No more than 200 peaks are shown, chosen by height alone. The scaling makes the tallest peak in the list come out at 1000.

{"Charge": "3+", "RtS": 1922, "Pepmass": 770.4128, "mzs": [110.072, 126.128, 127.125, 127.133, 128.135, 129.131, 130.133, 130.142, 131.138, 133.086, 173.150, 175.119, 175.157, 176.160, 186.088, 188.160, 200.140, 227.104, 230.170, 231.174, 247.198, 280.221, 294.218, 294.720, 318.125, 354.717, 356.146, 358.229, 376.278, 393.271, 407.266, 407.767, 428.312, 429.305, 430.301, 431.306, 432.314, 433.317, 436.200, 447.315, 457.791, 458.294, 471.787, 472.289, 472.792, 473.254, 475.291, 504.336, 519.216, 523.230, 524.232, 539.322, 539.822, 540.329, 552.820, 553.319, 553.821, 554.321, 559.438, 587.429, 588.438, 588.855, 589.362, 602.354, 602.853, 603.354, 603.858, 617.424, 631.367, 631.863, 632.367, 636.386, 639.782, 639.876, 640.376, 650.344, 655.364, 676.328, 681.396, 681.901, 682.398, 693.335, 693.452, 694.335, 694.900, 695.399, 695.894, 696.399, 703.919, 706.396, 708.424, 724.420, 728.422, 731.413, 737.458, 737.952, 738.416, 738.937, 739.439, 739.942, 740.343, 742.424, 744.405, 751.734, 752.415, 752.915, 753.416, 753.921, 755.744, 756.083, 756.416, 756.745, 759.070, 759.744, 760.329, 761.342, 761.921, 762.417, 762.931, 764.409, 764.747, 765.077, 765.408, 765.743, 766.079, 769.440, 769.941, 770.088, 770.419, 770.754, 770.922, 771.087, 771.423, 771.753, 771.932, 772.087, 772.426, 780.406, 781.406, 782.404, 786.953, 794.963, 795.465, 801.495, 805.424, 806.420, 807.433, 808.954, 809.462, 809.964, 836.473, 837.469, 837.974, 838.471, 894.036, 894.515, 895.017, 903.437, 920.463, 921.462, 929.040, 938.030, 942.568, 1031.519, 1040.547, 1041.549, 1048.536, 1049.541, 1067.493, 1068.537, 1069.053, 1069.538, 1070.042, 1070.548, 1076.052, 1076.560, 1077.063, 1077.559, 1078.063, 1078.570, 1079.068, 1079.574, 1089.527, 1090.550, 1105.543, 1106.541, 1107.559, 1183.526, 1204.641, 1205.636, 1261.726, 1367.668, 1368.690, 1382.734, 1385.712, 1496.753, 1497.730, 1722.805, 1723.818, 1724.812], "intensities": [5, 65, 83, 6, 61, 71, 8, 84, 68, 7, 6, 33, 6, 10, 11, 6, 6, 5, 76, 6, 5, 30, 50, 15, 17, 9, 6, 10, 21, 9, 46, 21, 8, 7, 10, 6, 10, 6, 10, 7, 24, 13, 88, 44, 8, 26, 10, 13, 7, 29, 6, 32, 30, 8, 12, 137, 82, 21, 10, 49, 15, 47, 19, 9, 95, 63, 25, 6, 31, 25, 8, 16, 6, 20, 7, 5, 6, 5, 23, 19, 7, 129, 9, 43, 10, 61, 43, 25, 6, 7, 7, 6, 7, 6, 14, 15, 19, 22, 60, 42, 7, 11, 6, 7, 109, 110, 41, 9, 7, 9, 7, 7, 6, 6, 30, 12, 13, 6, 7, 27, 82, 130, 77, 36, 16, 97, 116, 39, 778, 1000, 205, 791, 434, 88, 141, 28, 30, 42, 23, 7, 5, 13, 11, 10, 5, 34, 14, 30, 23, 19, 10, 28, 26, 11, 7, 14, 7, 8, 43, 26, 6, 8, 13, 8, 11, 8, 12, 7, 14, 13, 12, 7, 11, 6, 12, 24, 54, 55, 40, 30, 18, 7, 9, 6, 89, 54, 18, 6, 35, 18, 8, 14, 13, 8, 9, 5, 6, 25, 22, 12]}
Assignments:
126.128  reporter
127.125  reporter
127.133  reporter
128.135  reporter
129.131  reporter
130.133  reporter
130.142  reporter
131.138  reporter
175.119  y1
186.088  internal-GQ
227.104  internal-PE
230.170  intact tag
231.174  intact tag iso1
294.218  b1++
294.720  b1++ iso1
318.125  y2-NH3
356.146  internal-PEE
407.266  b3++
407.767  b3++ iso1
436.200  y3
471.787  b4++
472.289  b4++ iso1
472.792  b4++ iso2
523.230  y4
524.232  y4 iso1
553.319  b5++
553.821  b5++ iso1
554.321  b5++ iso2
559.438  a1
587.429  b1
588.438  b1 iso1
602.853  b6++
603.354  b6++ iso1
603.858  b6++ iso2
631.367  b7++
631.863  b7++ iso1
632.367  b7++ iso2
693.335  y6
694.335  y6 iso1
695.399  b8++
695.894  b8++ iso1
696.399  b8++ iso2
740.343  y13-NH3++
752.415  b9++
752.915  b9++ iso1
753.416  b9++ iso2
753.921  b9++ iso3
764.409  prec-H2O+++
764.747  prec-NH3+++
765.077  prec-NH3+++ iso1
765.408  prec-NH3+++ iso2
765.743  prec-NH3+++ iso3
770.419  prec+++
770.754  prec+++ iso1
771.087  prec+++ iso2
771.423  prec+++ iso3
806.420  y7
808.954  b10++
809.462  b10++ iso1
809.964  b10++ iso2
837.469  b11++
837.974  b11++ iso1
838.471  b11++ iso2
903.437  y8-NH3
920.463  y8
921.462  y8 iso1
942.568  b4
1105.543  y10
1106.541  y10 iso1
1261.726  b7
1367.668  y12
1722.805  y15
1723.818  y15 iso1
1724.812  y15 iso2
ID: (+229.16)-K(+229.16)PEEYVGQNIGLSTC(+57.02)R (almost certain)
Mods: a TMT 6/10/11-plex tag on the N-terminus, a TMT 6/10/11-plex tag on K1 and carbamidomethylation on C15
Calculated mass: 2308.2251 Da
Precursor mass error: -3.7 ppm
Intensity explained: 72%
Backbone bonds with an ion: 13 of 15
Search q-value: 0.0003
Neutral mass: 2308.217 Da
Order not fixed by the main ion series: P2-E3, T14-C15

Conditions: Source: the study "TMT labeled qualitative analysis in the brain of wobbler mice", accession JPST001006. Taxonomy: Mus musculus. The sample: material: brain; tmt mix: wobbler and wild type; fraction: 12. Enzyme used for proteolysis: trypsin. The peptides were measured on Q Exactive.